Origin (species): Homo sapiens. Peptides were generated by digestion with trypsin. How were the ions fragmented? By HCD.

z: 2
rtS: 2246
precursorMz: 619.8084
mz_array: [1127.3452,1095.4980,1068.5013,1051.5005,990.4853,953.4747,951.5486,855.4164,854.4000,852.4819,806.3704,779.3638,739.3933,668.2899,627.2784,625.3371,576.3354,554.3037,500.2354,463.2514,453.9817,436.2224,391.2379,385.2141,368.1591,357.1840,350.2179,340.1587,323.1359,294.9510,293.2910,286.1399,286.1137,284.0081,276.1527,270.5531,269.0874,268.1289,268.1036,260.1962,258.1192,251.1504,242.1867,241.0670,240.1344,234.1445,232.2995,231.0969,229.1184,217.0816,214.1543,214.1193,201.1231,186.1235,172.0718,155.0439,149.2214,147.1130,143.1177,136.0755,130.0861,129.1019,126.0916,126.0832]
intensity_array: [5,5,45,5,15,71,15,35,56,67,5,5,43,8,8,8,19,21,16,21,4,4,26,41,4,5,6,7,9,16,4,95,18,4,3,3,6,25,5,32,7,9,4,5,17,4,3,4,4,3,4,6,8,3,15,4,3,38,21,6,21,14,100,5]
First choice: (ac)-KDVDNAYMIK
P(correct): 0.99
Mods: acetylation on the N-terminus | Molecular formula: C54H87N13O18S | Monoisotopic mass: 1237.6013 Da | Protein: Keratin, type II cytoskeletal 2 epidermal (KRT2, P35908)
Fragment matches: y1 = 147.1130, y2 = 260.1962, y3 = 391.2379, y4 = 554.3037, y5 = 625.3371, y7 = 854.4000, y8 = 953.4747, y9 = 1068.5013, b2 = 286.1399, b3 = 385.2141, b4 = 500.2354, y1-H2O = 129.1019, y1-NH3 = 130.0861, y2-H2O = 242.1867, b2-H2O = 268.1289, b6-NH3 = 668.2899, a1 = 143.1177, Y immonium = 136.0755